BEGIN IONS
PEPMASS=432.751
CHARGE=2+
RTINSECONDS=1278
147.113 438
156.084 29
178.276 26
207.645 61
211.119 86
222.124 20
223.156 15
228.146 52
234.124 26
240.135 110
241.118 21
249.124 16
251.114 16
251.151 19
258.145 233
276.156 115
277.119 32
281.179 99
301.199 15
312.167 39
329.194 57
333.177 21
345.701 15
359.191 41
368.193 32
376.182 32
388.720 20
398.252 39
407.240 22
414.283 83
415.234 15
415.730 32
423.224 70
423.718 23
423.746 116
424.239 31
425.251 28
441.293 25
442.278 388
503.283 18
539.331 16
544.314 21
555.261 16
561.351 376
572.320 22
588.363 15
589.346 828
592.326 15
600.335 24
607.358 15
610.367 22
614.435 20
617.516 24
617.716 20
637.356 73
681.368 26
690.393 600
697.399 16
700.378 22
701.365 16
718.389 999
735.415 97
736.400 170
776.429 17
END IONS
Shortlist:
1. ARTLFEK [secure, 99%]
Chemical formula: C39H65N11O11; Calculated monoisotopic mass: 863.4865 Da; Matched intensity: 79%; Bond coverage: 5 of 6; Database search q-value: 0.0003; Observed mass: 863.487 Da; Residues the ladder does not order: A1-R2
Peak labels: 147.113 -> y1; 211.119 -> b2-NH3; 228.146 -> b2; 249.124 -> int FE-CO; 258.145 -> y2-H2O; 276.156 -> y2; 277.119 -> int FE; 301.199 -> a3; 312.167 -> b3-NH3; 329.194 -> b3; 388.720 -> y6-NH3++; 414.283 -> a4; 423.224 -> y3; 423.746 -> p-H2O++; 424.239 -> p-NH3++; 425.251 -> b4-NH3; 442.278 -> b4; 561.351 -> a5; 572.320 -> b5-NH3; 589.346 -> b5; 637.356 -> y5; 690.393 -> a6; 700.378 -> b6-H2O; 701.365 -> b6-NH3; 718.389 -> b6; 776.429 -> y6-NH3

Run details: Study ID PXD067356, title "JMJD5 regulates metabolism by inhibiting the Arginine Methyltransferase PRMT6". Species in the dataset: Homo sapiens and Mus musculus. Cleavage enzyme: trypsin. Data were collected with HCD fragmentation on Orbitrap Fusion Lumos.